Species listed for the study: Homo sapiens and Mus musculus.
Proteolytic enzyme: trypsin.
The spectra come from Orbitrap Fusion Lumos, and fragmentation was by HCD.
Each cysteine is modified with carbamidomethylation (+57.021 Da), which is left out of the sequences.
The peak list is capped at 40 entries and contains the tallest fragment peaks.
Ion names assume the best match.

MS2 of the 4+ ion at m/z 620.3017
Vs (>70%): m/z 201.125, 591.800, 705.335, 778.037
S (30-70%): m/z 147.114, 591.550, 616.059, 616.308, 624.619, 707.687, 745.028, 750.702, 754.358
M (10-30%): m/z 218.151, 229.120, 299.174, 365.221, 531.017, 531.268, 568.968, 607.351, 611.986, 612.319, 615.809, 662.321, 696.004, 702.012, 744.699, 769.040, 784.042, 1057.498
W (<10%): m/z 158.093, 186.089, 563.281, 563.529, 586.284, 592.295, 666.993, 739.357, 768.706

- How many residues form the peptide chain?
  Residues: 20.

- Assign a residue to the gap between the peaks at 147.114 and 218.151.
  A difference of 71.037 is observed; it matches alanine (A), residue mass 71.037.

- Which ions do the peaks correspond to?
  y1 +K 147.114; y2 +A 218.151; y3 +F 365.221; y5 +LE 607.351; y13+++ 568.968; y14+++ +E 611.986; y17+++ +SAE 707.687; y17++++ 531.017; y18+++ +E 750.702; y18++++ 563.281; y19++++ +L 591.550; b2 +DL 229.120; b14+++ 586.284; b15+++ +D 624.619; b16+++ +L 662.321; b17++ +E 1057.498; b17+++ 705.335; b18+++ +F 754.358; b19+++ +A 778.037; a2 201.125; parent-H2O++++ 615.809; y17++++ isotope 531.268; y18++++ isotope 563.529; y19++++ isotope 591.800; y14+++ isotope 612.319; parent-H2O++++ isotope 616.059; parent-H2O++++ 2nd isotope 616.308

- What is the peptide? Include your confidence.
  DLESAEERREREQQDLEFAK 99%